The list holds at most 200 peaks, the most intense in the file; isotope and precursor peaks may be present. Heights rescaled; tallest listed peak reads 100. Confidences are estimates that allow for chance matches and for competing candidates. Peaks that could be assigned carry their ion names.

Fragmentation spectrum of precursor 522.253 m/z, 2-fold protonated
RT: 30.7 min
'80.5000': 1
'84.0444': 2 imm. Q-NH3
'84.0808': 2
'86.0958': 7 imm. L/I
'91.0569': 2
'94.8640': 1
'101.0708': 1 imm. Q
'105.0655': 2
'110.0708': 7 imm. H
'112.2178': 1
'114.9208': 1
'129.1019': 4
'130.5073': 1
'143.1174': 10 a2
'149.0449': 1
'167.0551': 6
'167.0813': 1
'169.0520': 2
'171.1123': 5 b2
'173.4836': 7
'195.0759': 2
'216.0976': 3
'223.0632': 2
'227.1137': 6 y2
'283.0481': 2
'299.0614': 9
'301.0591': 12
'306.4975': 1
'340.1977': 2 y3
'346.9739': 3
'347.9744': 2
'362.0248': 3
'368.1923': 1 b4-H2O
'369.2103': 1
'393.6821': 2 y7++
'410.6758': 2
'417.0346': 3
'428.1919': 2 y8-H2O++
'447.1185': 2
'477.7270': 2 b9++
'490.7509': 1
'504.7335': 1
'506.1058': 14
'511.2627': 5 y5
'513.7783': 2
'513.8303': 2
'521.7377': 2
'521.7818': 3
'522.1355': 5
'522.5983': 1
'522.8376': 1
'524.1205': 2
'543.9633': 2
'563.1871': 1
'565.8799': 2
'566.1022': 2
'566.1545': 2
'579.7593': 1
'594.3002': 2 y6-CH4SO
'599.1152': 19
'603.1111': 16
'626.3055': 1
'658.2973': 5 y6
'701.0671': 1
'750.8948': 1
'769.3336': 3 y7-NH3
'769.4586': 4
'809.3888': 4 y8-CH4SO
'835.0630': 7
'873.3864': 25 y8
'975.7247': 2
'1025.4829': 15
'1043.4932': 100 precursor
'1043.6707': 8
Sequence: GLSQM(+15.99)GNLHA
Reliability: 0.99
Chemical formula: C42H70N14O15S
Calculated monoisotopic mass: 1042.4866 Da
Intensity explained: 49%
Bond coverage: 7 of 9
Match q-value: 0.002
From protein: Protein lin-9 homolog (LIN9, Q5TKA1)
Taxon: Homo sapiens
Observed mass: 1042.491 Da
Order not shown by the fragments: G1-L2, G6-N7

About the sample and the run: The biological source of the sample is Homo sapiens. Recorded for this sample: run type: fraction series; strain: SK-N-MC expressing HLA-A*02:01; material: cells; health: Ewing sarcoma; treatment: untreated; extract: HLA class I peptides (bb7.2 immunoprecipitation); fraction: 6. The spectra come from peptides that were not subjected to protease digestion. Instrument of acquisition: Orbitrap Fusion.